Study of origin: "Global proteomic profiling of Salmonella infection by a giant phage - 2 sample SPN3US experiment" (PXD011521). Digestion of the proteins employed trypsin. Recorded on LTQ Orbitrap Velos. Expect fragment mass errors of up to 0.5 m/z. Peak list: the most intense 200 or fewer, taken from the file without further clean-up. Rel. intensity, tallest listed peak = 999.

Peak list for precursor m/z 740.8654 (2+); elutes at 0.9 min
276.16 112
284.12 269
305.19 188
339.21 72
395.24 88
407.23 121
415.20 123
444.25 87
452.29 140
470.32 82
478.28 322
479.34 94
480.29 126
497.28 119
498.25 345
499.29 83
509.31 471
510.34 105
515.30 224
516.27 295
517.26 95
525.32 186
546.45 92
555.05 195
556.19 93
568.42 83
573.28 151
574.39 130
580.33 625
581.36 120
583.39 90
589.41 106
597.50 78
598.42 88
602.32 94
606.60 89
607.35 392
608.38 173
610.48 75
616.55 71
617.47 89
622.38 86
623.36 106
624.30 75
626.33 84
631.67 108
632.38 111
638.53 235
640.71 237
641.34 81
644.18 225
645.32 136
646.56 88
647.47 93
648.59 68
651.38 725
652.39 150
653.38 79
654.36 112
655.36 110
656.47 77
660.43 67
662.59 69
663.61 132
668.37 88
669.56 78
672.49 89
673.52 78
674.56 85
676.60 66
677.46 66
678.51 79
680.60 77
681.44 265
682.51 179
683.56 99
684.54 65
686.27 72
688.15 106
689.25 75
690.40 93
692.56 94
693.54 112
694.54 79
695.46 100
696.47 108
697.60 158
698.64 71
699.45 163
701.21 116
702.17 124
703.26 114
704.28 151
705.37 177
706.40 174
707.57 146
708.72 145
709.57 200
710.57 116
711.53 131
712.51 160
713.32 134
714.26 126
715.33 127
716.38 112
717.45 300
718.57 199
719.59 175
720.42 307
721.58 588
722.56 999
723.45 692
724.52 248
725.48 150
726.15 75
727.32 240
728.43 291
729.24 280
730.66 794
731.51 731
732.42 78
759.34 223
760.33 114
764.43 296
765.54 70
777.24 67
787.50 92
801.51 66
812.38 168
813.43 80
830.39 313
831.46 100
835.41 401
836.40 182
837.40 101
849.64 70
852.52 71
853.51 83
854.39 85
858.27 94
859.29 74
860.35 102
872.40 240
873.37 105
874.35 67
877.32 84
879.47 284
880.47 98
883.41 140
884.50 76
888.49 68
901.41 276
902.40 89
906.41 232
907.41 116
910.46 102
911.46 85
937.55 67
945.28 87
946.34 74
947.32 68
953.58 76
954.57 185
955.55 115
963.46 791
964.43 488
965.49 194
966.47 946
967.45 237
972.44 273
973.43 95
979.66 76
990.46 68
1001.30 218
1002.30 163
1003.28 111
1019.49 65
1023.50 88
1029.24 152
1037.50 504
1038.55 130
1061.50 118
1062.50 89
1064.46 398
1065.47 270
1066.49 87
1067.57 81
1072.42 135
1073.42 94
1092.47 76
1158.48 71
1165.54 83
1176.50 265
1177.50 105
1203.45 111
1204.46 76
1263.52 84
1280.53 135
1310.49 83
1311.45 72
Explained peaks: 305.19 y3, 444.25 b4, 452.29 y4, 497.28 b5-H2O, 498.25 b5-NH3, 499.29 b5-NH3 iso1, 509.31 y5, 510.34 y5 iso1, 515.30 b5, 580.33 y6, 581.36 y6 iso1, 602.32 b6, 651.38 y7, 652.39 y7 iso1, 717.45 b7, 764.43 y8, 765.54 y8 iso1, 812.38 b8-H2O, 830.39 b8, 831.46 b8 iso1, 879.47 y9, 880.47 y9 iso1, 883.41 b9-H2O, 901.41 b9, 902.40 b9 iso1, 966.47 y10, 967.45 y10 iso1, 972.44 b10, 973.43 b10 iso1, 1019.49 y11-H2O, 1037.50 y11, 1038.55 y11 iso1, 1158.48 b12-H2O, 1165.54 y12, 1176.50 b12, 1177.50 b12 iso1, 1280.53 y13
Best hit: SLDQASDIAAGFSAK (almost certain)
Formula: C63H101N17O24 | Calculated monoisotopic mass: 1479.7205 Da | Share of listed intensity explained: 26% | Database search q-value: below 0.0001 | Neutral mass: 1479.716 Da | Residues the ladder does not order: S1-L2, S13-K15